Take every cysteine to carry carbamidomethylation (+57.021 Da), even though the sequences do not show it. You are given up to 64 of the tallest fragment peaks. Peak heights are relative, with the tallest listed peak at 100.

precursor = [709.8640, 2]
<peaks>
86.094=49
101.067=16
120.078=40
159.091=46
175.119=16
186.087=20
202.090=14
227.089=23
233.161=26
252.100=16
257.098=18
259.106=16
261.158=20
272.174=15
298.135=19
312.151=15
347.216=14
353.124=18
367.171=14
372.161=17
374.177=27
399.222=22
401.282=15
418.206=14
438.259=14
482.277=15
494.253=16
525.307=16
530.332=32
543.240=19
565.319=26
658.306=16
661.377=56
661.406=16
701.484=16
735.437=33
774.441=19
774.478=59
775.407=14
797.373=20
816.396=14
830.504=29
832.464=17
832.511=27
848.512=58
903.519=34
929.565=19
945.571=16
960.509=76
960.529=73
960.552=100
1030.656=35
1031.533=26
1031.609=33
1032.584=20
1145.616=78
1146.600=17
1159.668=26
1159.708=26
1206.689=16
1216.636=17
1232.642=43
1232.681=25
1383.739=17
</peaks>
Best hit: WSNAGELMELIR
Estimated probability: 99%
Not ruled out: -
Mods: none | Elemental formula: C62H99N17O19S | Error: +7.8 ppm | Share of listed intensity explained: 26% | Backbone bonds with an ion: 8 of 11 | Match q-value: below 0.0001 | Species: Homo sapiens
Peak assignments:
<peaks>
86.094=49 <imm L/I>
101.067=16 <?>
120.078=40 <?>
159.091=46 <imm W>
175.119=16 <y1>
186.087=20 <?>
202.090=14 <?>
227.089=23 <?>
233.161=26 <?>
252.100=16 <?>
257.098=18 <?>
259.106=16 <?>
261.158=20 <?>
272.174=15 <?>
298.135=19 <?>
312.151=15 <?>
347.216=14 <?>
353.124=18 <?>
367.171=14 <?>
372.161=17 <?>
374.177=27 <internal ELM>
399.222=22 <?>
401.282=15 <y3>
418.206=14 <?>
438.259=14 <?>
482.277=15 <?>
494.253=16 <?>
525.307=16 <?>
530.332=32 <y4>
543.240=19 <?>
565.319=26 <?>
658.306=16 <?>
661.377=56 <y5>
661.406=16 <?>
701.484=16 <?>
735.437=33 <?>
774.441=19 <y6>
774.478=59 <?>
775.407=14 <?>
797.373=20 <?>
816.396=14 <?>
830.504=29 <?>
832.464=17 <?>
832.511=27 <?>
848.512=58 <?>
903.519=34 <?>
929.565=19 <?>
945.571=16 <?>
960.509=76 <y8>
960.529=73 <?>
960.552=100 <?>
1030.656=35 <?>
1031.533=26 <?>
1031.609=33 <?>
1032.584=20 <?>
1145.616=78 <y10>
1146.600=17 <?>
1159.668=26 <?>
1159.708=26 <?>
1206.689=16 <?>
1216.636=17 <?>
1232.642=43 <y11>
1232.681=25 <?>
1383.739=17 <?>
</peaks>

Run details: The sample analysed here came from Homo sapiens. Sample details: strain: 414C2 induced pluripotent stem cell line; material: cells. The sample was digested using trypsin. Data were collected on TripleTOF 5600.